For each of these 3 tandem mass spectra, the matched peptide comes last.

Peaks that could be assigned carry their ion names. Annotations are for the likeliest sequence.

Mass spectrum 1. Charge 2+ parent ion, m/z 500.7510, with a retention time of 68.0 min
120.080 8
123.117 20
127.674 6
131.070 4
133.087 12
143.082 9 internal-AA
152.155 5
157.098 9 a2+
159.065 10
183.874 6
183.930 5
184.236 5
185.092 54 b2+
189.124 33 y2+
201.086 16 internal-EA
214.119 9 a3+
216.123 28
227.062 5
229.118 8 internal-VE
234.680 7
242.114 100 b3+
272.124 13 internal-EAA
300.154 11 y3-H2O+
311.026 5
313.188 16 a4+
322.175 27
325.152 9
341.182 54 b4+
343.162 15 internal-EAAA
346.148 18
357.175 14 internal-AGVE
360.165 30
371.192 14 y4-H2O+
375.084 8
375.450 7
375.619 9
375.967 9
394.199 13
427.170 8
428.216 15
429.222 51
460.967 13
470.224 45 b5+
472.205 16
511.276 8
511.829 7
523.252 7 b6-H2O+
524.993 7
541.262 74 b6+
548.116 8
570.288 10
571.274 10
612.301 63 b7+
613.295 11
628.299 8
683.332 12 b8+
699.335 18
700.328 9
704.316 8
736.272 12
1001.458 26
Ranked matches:
  [Acetyl]-AAGVEAAAEVA	secure, 99%

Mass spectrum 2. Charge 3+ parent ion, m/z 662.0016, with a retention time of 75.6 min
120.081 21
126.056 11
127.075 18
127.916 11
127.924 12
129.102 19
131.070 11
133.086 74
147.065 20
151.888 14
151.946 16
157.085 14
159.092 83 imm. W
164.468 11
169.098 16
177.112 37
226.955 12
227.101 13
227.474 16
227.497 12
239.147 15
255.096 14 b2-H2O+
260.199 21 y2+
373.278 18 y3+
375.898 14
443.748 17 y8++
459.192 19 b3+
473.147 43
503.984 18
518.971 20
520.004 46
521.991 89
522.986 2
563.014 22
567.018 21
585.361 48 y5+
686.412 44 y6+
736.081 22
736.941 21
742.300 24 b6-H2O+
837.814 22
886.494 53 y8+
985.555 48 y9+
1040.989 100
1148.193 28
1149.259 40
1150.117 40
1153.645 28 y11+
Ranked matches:
  [Acetyl]-TEWETAAPAVAETPDIKL	probable, 90%

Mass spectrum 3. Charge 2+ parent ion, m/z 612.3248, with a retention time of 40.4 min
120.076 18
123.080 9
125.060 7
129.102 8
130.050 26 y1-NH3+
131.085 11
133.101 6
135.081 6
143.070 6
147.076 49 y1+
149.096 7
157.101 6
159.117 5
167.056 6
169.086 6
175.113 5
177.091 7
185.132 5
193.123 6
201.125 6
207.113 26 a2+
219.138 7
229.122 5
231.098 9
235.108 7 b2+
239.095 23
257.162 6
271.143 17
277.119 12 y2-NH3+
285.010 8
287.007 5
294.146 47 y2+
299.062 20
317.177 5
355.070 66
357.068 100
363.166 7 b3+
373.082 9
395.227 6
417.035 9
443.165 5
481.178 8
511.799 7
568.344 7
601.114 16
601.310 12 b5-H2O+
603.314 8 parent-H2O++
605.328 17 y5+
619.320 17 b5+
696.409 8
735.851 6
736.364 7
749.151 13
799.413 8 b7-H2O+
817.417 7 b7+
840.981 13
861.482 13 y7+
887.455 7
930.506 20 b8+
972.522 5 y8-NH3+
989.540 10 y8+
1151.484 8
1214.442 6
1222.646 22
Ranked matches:
  AYQKQPTIFQ	probable, 95%

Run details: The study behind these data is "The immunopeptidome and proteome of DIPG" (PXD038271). The material is from Homo sapiens. A protease was not used on the sample before the peptides were measured.